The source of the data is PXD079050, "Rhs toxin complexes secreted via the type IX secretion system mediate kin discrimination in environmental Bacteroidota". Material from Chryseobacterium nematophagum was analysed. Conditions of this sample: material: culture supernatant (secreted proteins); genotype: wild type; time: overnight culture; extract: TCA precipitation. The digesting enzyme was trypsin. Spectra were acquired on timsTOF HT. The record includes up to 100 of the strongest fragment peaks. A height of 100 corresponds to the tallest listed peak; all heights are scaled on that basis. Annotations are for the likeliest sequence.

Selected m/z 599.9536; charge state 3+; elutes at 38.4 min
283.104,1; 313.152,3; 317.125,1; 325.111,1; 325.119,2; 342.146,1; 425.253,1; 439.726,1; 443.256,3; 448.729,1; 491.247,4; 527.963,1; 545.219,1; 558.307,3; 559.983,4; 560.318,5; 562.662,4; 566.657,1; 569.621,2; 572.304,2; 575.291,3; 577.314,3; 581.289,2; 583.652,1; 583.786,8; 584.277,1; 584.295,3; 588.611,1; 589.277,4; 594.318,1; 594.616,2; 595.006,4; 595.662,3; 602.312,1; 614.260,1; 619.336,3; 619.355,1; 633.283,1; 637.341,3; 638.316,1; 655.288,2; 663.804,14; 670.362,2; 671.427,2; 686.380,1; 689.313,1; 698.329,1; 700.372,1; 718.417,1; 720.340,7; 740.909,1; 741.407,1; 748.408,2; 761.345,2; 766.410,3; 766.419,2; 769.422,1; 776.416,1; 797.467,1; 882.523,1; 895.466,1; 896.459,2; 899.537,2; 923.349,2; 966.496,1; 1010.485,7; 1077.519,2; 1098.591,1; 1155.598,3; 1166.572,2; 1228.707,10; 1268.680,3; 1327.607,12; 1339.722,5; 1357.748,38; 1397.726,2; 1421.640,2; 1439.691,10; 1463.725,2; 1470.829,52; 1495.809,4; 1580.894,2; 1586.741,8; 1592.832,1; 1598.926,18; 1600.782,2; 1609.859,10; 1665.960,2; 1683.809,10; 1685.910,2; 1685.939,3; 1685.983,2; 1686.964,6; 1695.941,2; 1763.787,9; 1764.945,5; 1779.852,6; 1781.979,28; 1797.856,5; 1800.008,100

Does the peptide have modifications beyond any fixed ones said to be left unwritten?
Yes, the peptide is modified: carbamidomethylation on C5.

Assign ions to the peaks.
y4: 491.25
y5: 619.34
y6: 766.41
y7: 895.47
y8: 1010.49
y10: 1166.57
y10^2+: 583.79
y11^2+: 663.80
y12: 1439.69
y12^2+: 720.34
y13: 1586.74
y14: 1683.81
b6: 689.31
y5-17: 602.31
y6-18: 748.41
y11-17^2+: 655.29
b3-17: 342.15
parent: 1797.86

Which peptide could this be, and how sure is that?
NPFIC(+57.02)GVDEFKTQDK
Match confidence: high, 99%

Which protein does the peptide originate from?
T9SS C-terminal target domain-containing protein (D1632_11810, A0A3M7L6U2), residues 185 to 199 (other genes whose proteins hold it: 1).